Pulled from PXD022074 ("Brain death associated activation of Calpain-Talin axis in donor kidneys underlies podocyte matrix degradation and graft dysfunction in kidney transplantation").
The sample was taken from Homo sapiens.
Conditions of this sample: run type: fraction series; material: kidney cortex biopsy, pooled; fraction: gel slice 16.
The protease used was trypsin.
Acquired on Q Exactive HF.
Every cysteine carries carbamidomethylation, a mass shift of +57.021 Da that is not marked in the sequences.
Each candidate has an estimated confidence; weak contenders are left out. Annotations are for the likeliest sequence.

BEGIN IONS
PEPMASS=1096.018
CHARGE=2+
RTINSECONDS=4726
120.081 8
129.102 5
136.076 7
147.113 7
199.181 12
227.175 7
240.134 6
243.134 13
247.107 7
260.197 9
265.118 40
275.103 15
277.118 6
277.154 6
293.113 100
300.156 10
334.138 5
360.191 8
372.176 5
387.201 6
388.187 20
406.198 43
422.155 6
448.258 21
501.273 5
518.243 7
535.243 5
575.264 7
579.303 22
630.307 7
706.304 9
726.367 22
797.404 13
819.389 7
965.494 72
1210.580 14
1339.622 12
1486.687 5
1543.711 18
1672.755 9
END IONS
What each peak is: 147.113 y1, 260.197 y2, 448.258 y4, 579.303 y5, 726.367 y6, 797.404 y7, 965.494 y9, 1210.580 y11, 1339.622 y12, 1486.687 y13, 1543.711 y14, 1672.755 y15, 293.113 b2, 406.198 b3, 129.102 y1-H2O, 275.103 b2-H2O, 388.187 b3-H2O, 501.273 b4-H2O, 630.307 b5-H2O, 265.118 a2, 199.181 internal II-CO, 227.175 internal II, 240.134 internal PAA, 243.134 internal IE, 277.118 internal FE, 277.154 internal YI, 300.156 internal IEG, 334.138 internal EGF, 387.201 internal PAAF, 518.243 internal PAAFM, 575.264 internal PAAFMG, 120.081 F immonium, 136.076 Y immonium
Match: EYIIEGFENMPAAFMGMLK
Assignment confidence: 99%
Close rivals: none
Chemical formula: C100H151N21O28S3 | Explained intensity: 92% | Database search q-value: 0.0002 | Protein: Prostaglandin reductase 1 (PTGR1, Q14914) | Protein positions: 300-318 | Taxon: Homo sapiens | Observed mass: 2190.021 Da | Residues whose order the peaks leave open: E1-Y2, N9-M10, P11-A12, G16-M17